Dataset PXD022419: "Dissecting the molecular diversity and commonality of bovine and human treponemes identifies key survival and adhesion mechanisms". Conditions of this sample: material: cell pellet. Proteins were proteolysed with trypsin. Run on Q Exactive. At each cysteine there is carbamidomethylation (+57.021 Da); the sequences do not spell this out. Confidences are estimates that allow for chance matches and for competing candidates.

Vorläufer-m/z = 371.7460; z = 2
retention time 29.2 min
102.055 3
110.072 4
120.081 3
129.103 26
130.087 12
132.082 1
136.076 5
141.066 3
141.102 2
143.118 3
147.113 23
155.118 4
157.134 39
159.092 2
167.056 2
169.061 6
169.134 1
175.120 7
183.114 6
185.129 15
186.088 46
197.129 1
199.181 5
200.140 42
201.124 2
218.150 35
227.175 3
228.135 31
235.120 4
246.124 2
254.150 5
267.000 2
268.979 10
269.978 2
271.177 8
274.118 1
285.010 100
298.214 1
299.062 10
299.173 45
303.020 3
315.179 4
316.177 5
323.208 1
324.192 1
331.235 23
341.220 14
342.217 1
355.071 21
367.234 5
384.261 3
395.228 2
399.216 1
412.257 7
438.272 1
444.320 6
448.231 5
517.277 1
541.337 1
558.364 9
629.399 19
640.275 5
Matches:
- LANIIAK: high
Molecular formula: C34H63N9O9
Theoretical neutral mass: 741.4749 Da
Mass error: +3.5 ppm
Matched intensity: 50%
Bond coverage: 6 of 6
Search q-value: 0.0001
Protein match: Flavodoxin-like domain-containing protein (HMPREF9195_00588, A0AA87THD1)
Neutral mass: 741.477 Da
Ions assigned:
129.103 y1-18
130.087 y1-17
147.113 y1
157.134 a2
185.129 b2
200.140 y2-18
201.124 y2-17
218.150 y2
271.177 a3
298.214 int(IIA)
299.173 b3
331.235 y3
341.220 int(NII)
384.261 a4
395.228 b4-17
412.257 b4
444.320 y4
541.337 y5-17
558.364 y5
629.399 y6